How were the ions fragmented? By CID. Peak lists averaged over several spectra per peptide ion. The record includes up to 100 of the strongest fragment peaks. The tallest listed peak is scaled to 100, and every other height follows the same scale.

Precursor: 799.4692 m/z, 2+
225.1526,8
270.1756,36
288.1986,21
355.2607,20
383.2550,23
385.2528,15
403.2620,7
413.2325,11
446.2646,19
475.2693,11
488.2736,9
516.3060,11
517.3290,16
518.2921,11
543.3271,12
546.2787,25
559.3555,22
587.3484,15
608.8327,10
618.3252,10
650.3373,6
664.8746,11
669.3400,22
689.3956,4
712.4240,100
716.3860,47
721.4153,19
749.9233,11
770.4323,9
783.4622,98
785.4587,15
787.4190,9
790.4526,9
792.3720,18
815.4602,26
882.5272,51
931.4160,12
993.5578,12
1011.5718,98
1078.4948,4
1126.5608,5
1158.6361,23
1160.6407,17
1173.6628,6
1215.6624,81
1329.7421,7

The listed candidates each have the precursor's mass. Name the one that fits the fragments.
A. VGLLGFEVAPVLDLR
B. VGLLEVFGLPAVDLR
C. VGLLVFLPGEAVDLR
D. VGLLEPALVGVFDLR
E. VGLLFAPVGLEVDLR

Option A: VGLLGFEVAPVLDLR. b and y ion matches: 16 for A, 9 for B, 7 for C, 7 for D and 7 for E.

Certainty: firm
Fragment annotation: [(270.1756, "b(3)"), (288.1986, "y(2)"), (355.2607, "a(4)"), (383.2550, "b(4)"), (516.3060, "y(4)"), (559.3555, "a(6)"), (587.3484, "b(6)"), (664.8746, "y(12)^2"), (712.4240, "y(6)"), (716.3860, "b(7)"), (721.4153, "y(13)^2"), (749.9233, "y(14)^2"), (783.4622, "y(7)"), (790.4526, "precursor-H2O^2"), (815.4602, "b(8)"), (882.5272, "y(8)"), (993.5578, "y(9)-H2O"), (1011.5718, "y(9)"), (1158.6361, "y(10)"), (1215.6624, "y(11)")]